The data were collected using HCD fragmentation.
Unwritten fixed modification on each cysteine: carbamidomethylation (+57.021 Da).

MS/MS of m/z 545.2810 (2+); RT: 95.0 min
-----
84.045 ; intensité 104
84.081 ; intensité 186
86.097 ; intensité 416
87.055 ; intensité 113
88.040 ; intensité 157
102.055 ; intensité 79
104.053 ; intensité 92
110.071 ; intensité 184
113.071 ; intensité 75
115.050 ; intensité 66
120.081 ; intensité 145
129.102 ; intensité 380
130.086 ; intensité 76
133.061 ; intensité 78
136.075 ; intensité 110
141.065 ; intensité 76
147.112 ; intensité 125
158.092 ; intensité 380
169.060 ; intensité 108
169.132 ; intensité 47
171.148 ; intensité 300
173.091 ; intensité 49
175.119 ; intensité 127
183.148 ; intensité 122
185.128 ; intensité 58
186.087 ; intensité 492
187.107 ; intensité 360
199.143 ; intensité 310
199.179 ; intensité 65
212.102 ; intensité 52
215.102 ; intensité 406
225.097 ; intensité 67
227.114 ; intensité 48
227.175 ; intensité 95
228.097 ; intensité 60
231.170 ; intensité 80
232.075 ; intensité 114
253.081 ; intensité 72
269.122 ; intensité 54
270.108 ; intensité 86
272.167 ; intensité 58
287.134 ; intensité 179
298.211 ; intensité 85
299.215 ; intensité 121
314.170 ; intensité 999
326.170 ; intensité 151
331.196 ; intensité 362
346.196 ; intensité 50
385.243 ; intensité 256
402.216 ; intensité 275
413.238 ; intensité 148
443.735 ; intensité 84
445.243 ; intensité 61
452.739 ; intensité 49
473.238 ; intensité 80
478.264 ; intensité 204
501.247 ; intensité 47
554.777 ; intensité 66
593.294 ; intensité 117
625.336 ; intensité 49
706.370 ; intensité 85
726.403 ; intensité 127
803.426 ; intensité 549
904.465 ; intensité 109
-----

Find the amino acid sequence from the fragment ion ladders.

For precursor m/z 545.2810 and charge 2+: neutral mass 1088.547 Da.

y series read C-terminus first; origin at water plus a proton (19.018):
y1 147.112: +128.094 = K
y3 331.196: +184.084 = perhaps P + S (order unknown)
y4 478.264: +147.068 = F
y5 593.294: +115.030 = D
y6 706.370: +113.076 = L/I
y7 803.426: +97.056 = P
y8 904.465: +101.039 = T
MH+ minus the last y ion: 185.09 = perhaps A + N, or G + Q (order unknown)

b ions in order from the N-terminus, measured from a proton (1.007):
b2 186.087: +185.080 = perhaps A + N, or G + Q (order unknown)
b3 287.134: +101.047 = T

The steps fix <185.080>TPLDF<184.084>K, where a mass stands for residues that they leave open. I and L are not distinguished.

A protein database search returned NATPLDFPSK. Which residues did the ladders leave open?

The gap of 185.080 is NA, calculated 185.080.
The gap of 184.084 is PS, calculated 184.085.
Peptide mass: 1088.550 Da (calculated).

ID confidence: 99%
Labelled peaks:
84.081: immonium K-NH3
86.097: immonium L/I
87.055: a1
88.040: immonium D
120.081: immonium F
129.102: y1-H2O
130.086: y1-NH3
147.112: y1
158.092: a2
169.060: b2-NH3
173.091: internal AT
186.087: b2
269.122: b3-H2O
270.108: b3-NH3
287.134: b3
314.170: y3-NH3
326.170: internal PLD
331.196: y3
402.216: y7++
443.735: y8-H2O++
452.739: y8++
473.238: internal PLDF
478.264: y4
593.294: y5
706.370: y6
803.426: y7
904.465: y8